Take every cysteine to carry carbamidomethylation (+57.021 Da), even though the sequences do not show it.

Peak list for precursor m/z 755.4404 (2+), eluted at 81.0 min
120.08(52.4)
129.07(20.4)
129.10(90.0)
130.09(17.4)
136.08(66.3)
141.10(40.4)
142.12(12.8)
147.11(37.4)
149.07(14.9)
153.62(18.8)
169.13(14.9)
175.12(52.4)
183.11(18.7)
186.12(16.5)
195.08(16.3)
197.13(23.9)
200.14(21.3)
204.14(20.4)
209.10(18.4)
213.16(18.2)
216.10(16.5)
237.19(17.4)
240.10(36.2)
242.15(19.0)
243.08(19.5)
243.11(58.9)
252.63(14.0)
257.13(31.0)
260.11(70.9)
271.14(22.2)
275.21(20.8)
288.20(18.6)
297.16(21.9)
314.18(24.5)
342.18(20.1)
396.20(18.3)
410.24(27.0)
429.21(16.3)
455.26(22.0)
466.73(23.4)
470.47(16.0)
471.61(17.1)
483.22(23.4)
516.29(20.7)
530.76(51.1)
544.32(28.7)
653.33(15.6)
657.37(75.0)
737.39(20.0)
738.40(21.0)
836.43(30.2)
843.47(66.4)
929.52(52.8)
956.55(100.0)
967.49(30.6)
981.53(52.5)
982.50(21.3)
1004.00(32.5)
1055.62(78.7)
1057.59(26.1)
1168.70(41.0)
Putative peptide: AGNVLVLSVPSQAVR
Conf.: confident, 99%
Also possible: none
Chemical formula: C66H116N20O20
Matched intensity: 30%
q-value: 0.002
Observed mass: 1508.866 Da
Residues the ladder does not order: A1-G2, S8-V9, P10-V14
Matched peaks: 175.12 = y1, 657.37 = y6, 843.47 = y8, 956.55 = y9, 1055.62 = y10, 1168.70 = y11, 129.07 = b2, 243.11 = b3, 342.18 = b4, 455.26 = b5, 314.18 = a4, 271.14 = int GNV

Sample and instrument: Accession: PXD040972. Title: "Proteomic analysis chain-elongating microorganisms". Enzymatic digestion was performed using trypsin. Fragmentation was carried out by HCD, with Q Exactive as the instrument.